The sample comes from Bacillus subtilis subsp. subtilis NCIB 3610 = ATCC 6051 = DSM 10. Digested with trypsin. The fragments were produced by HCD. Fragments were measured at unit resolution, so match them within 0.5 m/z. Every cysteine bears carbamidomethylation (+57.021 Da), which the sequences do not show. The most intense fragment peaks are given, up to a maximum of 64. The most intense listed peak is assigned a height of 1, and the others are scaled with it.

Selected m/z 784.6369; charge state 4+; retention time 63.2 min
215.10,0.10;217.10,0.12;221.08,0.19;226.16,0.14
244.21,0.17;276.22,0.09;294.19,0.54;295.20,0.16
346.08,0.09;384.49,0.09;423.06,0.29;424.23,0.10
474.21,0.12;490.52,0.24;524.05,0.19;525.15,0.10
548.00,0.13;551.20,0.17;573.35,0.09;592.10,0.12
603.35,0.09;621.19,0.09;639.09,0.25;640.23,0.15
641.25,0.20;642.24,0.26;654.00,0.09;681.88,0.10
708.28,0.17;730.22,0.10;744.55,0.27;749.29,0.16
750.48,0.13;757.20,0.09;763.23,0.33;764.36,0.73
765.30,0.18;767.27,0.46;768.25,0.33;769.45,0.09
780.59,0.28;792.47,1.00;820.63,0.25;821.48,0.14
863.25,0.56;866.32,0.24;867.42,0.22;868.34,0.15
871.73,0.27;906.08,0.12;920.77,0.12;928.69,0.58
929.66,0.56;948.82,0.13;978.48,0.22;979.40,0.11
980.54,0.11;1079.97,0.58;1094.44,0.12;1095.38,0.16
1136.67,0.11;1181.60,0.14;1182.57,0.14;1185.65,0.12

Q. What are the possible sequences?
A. YGSDKPDTRFDMLLTDVSDIVKDTEFK, very strong, 99%

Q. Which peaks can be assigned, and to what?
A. b16++ 928.69, y2 294.19, y6 767.27, b7 763.23, y3 or b4 423.06, y5 639.09, b14++ 820.63, y7 866.32, b2 221.08, y4 524.05, b5 551.20, y6-H2O or y13++ 749.29, y10 1181.60, y9 1094.44, y19++ 1136.67, y5-H2O 621.19

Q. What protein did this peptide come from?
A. Aspartate--tRNA(Asp/Asn) ligase (aspS, O32038), residues 286 to 312.

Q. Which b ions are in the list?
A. b2, b5, b7, b14 and b16.

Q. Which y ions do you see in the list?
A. y2, y4, y5, y6, y7, y9, y10 and y19.

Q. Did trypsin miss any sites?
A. Missed after R9 and K22; count 2.